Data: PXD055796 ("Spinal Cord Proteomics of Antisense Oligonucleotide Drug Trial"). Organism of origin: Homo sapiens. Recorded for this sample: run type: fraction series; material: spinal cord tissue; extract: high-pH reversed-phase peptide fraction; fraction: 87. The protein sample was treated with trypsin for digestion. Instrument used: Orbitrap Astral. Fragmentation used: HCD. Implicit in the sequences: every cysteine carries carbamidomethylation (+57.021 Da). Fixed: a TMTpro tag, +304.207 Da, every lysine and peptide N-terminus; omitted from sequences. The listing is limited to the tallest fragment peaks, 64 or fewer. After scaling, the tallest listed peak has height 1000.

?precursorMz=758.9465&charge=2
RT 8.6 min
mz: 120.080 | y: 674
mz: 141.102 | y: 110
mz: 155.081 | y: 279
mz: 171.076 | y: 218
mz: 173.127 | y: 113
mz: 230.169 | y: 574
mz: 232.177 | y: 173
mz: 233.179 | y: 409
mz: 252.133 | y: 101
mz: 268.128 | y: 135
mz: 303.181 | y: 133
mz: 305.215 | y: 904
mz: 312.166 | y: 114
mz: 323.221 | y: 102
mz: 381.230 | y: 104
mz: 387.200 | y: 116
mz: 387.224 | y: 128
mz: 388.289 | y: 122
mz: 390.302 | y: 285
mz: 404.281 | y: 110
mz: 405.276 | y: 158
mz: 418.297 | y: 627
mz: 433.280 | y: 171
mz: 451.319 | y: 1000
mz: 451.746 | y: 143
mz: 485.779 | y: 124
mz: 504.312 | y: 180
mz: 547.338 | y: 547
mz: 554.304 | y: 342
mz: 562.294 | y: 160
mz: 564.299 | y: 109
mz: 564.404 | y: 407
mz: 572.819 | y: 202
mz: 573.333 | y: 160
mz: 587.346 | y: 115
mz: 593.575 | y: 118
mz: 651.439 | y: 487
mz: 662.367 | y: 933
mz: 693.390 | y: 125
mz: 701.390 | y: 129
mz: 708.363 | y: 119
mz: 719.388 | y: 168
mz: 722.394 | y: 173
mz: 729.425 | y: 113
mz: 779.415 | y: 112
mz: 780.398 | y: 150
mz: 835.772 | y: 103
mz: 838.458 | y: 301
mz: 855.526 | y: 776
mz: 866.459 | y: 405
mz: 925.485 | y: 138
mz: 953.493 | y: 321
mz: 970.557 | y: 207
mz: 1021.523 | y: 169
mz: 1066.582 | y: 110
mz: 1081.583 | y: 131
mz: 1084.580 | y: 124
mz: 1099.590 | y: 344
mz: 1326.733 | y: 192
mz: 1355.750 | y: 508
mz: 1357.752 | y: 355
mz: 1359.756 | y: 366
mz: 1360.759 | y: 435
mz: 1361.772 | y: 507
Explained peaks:
120.080,imm. F
305.215,intact tag
390.302,a1
418.297,b1
451.319,y1
485.779,y6^2
547.338,b2
564.404,y2
651.439,y3
662.367,b3
719.388,b4
838.458,a5
855.526,y5
866.459,b5
953.493,b6
970.557,y6
1066.582,b7
1081.583,y7-H2O
1099.590,y7
Proposed sequence: IEDGFSLK (near certain, 99%)
Modifications: only the fixed ones | Formula: C57[13C]14H115N11[15N]4O20 | Monoisotopic mass: 1515.8794 Da | Intensity explained: 50% | Cleavages seen: 7 of 7 | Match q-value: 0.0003 | Source protein: Antithrombin-III (SERPINC1, P01008) | Protein positions: 357-364 | Taxon: Homo sapiens